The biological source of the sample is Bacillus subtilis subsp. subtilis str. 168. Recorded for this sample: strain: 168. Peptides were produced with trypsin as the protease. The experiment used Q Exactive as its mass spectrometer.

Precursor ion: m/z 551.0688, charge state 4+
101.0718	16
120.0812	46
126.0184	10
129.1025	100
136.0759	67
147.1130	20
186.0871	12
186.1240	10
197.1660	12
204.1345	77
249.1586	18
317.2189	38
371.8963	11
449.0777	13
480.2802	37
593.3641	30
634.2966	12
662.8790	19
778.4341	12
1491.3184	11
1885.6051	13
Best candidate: KIIEDLVREVEVGQLYLGK
Confidence in the match: strong, 90%
Mods: none; Molecular formula: C100H169N25O30; Cleavages seen: 6 of 18; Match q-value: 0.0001; From protein: Polyribonucleotide nucleotidyltransferase (pnp, P50849); Protein's organism: Bacillus subtilis; Residues the ladder does not order: K1-E11, V12-Q14
Fragment ions:
y1 147.1130
y2 204.1345
y3 317.2189
y4 480.2802
y5 593.3641
b11^2 662.8790
y1-H2O 129.1025
y2-H2O 186.1240
internal-GQ 186.0871
imm(Q) 101.0718
imm(Y) 136.0759